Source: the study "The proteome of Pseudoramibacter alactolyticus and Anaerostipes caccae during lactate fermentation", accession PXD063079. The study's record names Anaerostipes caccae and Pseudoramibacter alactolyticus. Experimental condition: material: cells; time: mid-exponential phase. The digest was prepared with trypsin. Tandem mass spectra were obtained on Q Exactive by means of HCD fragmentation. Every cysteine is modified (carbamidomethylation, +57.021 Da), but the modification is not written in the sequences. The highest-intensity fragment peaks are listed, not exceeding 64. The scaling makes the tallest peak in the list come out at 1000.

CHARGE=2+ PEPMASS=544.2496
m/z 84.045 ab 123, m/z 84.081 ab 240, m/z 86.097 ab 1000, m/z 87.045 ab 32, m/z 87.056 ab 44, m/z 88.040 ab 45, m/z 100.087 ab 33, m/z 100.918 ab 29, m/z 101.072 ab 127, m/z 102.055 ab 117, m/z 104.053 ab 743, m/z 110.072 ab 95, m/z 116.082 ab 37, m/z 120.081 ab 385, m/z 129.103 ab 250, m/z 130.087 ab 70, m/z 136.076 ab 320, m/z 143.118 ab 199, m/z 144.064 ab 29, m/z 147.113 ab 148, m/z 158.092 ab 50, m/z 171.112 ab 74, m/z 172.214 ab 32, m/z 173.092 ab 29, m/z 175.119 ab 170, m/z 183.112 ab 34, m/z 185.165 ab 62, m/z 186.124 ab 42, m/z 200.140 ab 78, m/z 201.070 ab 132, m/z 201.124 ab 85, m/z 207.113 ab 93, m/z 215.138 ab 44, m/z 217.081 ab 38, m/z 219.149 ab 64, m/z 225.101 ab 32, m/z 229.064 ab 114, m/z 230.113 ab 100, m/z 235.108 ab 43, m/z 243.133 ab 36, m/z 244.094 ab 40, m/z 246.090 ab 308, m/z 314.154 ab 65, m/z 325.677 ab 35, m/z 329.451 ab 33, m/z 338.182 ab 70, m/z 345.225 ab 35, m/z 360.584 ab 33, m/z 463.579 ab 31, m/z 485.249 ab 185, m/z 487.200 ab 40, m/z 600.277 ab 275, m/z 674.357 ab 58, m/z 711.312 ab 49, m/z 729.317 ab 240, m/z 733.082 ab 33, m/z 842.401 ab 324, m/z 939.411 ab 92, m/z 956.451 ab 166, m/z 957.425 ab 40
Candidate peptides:
#1 MNLEDFYR, probability 99%
Theoretical neutral mass: 1086.4804 Da; Mass error: +3.9 ppm; Backbone bonds with an ion: 7 of 7; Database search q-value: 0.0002; Organism: Anaerostipes caccae; Stretches of unproven order: none
Interpreted peaks:
imm(E-H2O)	84.045
imm(L/I)	86.097
imm(N)	87.056
imm(D)	88.040
imm(E)	102.055
imm(M)	104.053
imm(F)	120.081
imm(Y)	136.076
y1-NH3	158.092
y1	175.119
internal LE-CO	215.138
b2-NH3	229.064
internal LE	243.133
b2	246.090
y2	338.182
y3	485.249
y4	600.277
y5-H2O	711.312
y5	729.317
y6	842.401
y7-NH3	939.411
y7	956.451